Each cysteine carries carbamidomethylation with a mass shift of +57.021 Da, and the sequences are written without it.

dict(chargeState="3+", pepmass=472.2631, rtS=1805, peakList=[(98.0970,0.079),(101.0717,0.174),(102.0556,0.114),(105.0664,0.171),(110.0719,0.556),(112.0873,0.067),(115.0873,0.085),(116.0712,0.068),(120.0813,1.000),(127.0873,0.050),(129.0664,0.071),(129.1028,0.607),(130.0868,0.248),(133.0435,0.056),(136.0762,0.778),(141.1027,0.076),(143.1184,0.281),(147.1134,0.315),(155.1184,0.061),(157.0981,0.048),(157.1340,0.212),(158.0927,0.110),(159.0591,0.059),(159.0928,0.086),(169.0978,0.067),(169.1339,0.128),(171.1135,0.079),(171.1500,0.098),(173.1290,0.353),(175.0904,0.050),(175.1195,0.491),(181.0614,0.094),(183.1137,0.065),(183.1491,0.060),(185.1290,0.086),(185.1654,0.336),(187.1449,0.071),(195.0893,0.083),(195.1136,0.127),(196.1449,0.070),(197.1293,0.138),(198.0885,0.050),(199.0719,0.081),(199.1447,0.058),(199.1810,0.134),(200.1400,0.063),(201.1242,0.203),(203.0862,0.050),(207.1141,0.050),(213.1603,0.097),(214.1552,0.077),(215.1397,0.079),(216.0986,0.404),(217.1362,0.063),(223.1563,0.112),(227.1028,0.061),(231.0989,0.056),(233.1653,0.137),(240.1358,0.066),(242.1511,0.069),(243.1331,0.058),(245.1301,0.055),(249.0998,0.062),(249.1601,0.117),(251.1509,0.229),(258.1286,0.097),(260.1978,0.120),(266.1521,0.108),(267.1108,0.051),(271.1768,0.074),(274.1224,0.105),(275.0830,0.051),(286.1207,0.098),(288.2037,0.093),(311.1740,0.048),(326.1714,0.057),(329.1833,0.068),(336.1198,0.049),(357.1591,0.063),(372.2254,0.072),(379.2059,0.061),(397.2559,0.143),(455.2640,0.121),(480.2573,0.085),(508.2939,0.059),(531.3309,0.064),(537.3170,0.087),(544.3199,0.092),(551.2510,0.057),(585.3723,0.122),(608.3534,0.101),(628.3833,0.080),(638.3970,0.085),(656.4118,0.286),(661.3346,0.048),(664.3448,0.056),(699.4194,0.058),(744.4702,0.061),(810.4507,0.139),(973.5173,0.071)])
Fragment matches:
101.0717	immonium Q
110.0719	immonium H
129.1028	y1-H2O
130.0868	y1-NH3
136.0762	immonium Y
147.1134	y1
173.1290	a2
183.1137	b2-H2O
201.1242	b2
260.1978	y2
311.1740	b3-H2O
329.1833	b3
336.1198	int(YGD)
397.2559	y3
508.2939	y4-NH3
638.3970	y5
810.4507	y7
973.5173	y8
Peptide call: ISQLYGDLQHLK (99%)
Formula: C64H103N17O19; Precursor mass error: +4.1 ppm; Bond coverage: 8 of 11; From protein: Succinate dehydrogenase [ubiquinone] flavoprotein subunit, mitochondrial (SDHA, H0VDG4); Location: 527-538; Taxon: Cavia porcellus; Precursor neutral mass: 1413.767 Da; Order taken from the database: I1-S2, G6-D7, L8-Q9

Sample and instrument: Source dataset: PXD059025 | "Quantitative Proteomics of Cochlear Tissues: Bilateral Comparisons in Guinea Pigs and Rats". Species in the dataset: Rattus norvegicus and Cavia porcellus. Experimental condition: run type: fraction series; material: cochlea (whole tissue); health: healthy; extract: SDS-PAGE in-gel trypsin digest; fraction: gel slice 4. Digestion: trypsin. Precursors were fragmented using HCD; instrument: Q Exactive.